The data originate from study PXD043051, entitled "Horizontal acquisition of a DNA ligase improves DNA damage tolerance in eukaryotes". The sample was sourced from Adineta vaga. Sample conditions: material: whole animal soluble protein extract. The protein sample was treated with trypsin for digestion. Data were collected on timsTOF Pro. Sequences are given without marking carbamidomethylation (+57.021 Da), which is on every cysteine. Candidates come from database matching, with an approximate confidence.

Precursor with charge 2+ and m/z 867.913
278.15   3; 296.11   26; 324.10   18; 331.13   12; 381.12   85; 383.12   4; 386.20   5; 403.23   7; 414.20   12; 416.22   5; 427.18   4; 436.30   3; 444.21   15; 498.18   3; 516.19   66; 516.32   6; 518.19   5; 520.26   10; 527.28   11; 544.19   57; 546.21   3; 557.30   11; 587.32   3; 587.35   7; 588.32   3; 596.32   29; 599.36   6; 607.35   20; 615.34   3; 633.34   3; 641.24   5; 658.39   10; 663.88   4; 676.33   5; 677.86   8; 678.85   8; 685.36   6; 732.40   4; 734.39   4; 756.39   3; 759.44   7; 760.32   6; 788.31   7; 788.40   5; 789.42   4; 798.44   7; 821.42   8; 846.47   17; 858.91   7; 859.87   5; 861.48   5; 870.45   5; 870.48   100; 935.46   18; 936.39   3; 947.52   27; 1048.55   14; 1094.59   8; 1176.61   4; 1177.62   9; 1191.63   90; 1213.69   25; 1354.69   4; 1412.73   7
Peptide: CYGYPFTSTAAIVER (99%)
PTMs: only the fixed ones
Molecular formula: C78H115N19O24S
Monoisotopic mass: 1733.8083 Da
Matched intensity: 56%
Bonds covered: 11 of 14
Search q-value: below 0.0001
Neutral mass: 1733.811 Da
Residues the ladder does not order: C1-Y2, V13-R15
Annotation: 1191.63 is y11 | 381.12 is b3 | 516.19 is a4 | 544.19 is b4 | 596.32 is y11^2 | 947.52 is y9 | 296.11 is a2 | 324.10 is b2 | 846.47 is y8 | 658.39 is y6 | 677.86 is y12^2 | 1094.59 is y10 | 403.23 is y3 | 587.35 is y5 | 858.91 is precursor-H2O^2 | 788.31 is b6 | 759.44 is y7 | 760.32 is a6 | 516.32 is y4 | 641.24 is b5 | 386.20 is y3-NH3 | 1354.69 is y12 | 587.32 is y11-H2O^2